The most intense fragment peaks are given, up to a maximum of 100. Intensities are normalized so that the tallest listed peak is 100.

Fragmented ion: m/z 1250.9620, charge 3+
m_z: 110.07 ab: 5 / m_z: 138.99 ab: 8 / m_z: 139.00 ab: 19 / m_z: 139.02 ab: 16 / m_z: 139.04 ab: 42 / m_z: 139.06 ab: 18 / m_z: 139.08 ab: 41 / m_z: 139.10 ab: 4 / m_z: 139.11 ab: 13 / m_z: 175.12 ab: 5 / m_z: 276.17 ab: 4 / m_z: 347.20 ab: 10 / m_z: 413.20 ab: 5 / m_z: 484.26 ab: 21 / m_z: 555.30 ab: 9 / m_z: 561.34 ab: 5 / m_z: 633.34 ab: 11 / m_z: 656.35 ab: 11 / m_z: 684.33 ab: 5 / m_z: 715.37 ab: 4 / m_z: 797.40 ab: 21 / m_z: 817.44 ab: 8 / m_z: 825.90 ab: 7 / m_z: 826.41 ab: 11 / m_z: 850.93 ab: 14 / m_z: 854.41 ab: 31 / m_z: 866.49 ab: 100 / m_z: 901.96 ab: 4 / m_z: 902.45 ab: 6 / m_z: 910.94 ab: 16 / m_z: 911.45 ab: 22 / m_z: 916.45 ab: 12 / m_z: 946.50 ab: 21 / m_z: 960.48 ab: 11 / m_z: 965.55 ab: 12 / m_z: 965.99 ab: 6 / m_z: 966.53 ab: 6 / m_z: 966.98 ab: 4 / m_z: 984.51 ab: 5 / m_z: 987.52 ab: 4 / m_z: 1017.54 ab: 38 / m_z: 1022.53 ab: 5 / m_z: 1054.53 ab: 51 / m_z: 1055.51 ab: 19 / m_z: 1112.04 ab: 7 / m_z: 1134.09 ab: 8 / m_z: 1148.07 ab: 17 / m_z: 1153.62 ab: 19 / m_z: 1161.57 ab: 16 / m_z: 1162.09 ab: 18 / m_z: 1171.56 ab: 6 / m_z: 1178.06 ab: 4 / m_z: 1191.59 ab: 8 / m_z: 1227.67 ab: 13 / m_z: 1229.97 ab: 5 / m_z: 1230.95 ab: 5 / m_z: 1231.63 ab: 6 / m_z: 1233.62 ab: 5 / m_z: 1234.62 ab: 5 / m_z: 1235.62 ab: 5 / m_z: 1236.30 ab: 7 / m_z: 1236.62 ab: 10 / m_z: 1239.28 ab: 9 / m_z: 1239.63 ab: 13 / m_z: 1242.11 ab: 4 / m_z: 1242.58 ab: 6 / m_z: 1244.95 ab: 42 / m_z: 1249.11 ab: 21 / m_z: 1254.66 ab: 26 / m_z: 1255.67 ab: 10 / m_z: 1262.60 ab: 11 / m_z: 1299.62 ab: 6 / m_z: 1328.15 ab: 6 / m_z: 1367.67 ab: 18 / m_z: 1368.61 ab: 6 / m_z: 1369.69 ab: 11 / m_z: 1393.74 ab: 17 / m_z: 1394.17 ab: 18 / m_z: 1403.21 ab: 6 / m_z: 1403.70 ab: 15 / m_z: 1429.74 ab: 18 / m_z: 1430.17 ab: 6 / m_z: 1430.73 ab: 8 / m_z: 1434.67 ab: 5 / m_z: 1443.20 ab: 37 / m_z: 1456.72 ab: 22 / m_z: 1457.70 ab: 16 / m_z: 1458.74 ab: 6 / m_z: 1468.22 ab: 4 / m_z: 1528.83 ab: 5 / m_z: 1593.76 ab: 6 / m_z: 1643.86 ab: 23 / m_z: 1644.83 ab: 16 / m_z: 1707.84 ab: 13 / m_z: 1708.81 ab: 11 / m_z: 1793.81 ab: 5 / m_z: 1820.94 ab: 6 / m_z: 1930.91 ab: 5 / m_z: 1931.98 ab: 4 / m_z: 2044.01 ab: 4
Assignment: YRLAEALEAPISDVDGMVIGGHSDTGMVPLTAHATR
Probability correct: 0.99
Alternatives: none
Modified residues: none
Calculated mass: 3749.8505 Da
Mass error: +3.6 ppm
Cleavages seen: 26 of 35
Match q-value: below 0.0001
Order taken from the database: Y1-E5, A6-E8, P10-I11, S12-D13, P29-L30
Peaks accounted for: imm H 110.07, y1 175.12, y2 276.17, y3 347.20, PISD internal 413.20, y4 484.26, y5 555.30, b5 633.34, y6 656.35, b13++ 715.37, y15++ 797.40, y16++ 825.90, y16++ M+1 826.41, b16++ 850.93, y17++ 854.41, y8 866.49, y18-H2O++ 901.96, y18-NH3++ 902.45, y18++ 910.94, b17++ 916.45, b8 946.50, y19++ 960.48, y9 965.55, b18++ 965.99, b9 1017.54, b19++ 1022.53, y21++ 1054.53, y22++ 1112.04, b22++ 1148.07, y11 1153.62, y23++ 1161.57, b23++ 1191.59, b11 1227.67, precursor-H2O+++ 1244.95, b24++ 1249.11, y12 1254.66, y25++ 1262.60, b25++ 1299.62, b26++ 1328.15, y27++ 1367.67, y13 1369.69, y28-H2O++ 1394.17, y28++ 1403.21, b13 1429.74, b28-NH3++ 1434.67, b28++ 1443.20, y14 1456.72, b14 1528.83, y15 1593.76, y17 1707.84, y18 1820.94, b19 2044.01

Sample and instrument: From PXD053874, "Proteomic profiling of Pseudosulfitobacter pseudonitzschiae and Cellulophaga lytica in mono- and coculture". Species in the dataset: Cellulophaga lytica and Pseudosulfitobacter pseudonitzschiae. Sample conditions: material: cells from agar colonies; medium: RMAR agar (1.2% agar). Enzyme: trypsin. Fragmentation was carried out by HCD, with Orbitrap Exploris 480 as the instrument.